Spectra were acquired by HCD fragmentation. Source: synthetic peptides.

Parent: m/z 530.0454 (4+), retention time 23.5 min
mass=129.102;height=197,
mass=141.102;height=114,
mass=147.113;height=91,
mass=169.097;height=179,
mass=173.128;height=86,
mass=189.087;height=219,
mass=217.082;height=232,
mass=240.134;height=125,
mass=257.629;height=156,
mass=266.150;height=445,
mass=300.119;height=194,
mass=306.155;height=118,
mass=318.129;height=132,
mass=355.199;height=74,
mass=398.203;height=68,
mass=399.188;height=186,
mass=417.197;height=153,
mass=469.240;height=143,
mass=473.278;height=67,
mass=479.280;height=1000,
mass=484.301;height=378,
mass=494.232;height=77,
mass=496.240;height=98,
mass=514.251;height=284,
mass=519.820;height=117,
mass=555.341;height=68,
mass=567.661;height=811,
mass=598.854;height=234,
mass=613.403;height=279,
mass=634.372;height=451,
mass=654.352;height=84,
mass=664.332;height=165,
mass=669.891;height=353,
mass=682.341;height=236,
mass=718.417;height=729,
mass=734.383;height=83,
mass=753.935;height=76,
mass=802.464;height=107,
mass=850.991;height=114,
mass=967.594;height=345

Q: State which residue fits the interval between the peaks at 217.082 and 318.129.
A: The gap comes to 101.047. The residue that fits is threonine (T), residue mass 101.048.

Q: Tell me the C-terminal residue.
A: K, lysine.

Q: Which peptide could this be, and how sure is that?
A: SETVPPAPAASAAPEKPLAGKK - 0.99

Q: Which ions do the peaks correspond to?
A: 479.280 y(15)+++; 567.661 y(18)+++; 718.417 y(15)++; 634.372 y(13)++; 266.150 internal PPA; 484.301 y(9)++; 669.891 y(14)++; 967.594 y(9); 514.251 b(5); 613.403 y(6); 682.341 b(7); 598.854 y(12)++; 217.082 b(2); 189.087 a(2); 129.102 y(1)-H2O; 300.119 b(3)-H2O; 399.188 b(4)-H2O; 169.097 internal PA; 664.332 b(7)-H2O; 417.197 b(4); 469.240 internal PAASAA; 318.129 b(3); 240.134 internal APA; 519.820 y(10)++; 141.102 internal PA-CO; 850.991 y(18)++; 802.464 y(17)++; 496.240 b(5)-H2O; 147.113 y(1); 753.935 y(16)++; 355.199 internal PEK; 398.203 internal PAASA; 555.341 y(11)++

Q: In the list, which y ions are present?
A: y1, y6, y9, y10, y11, y12, y13, y14, y15, y16, y17 and y18.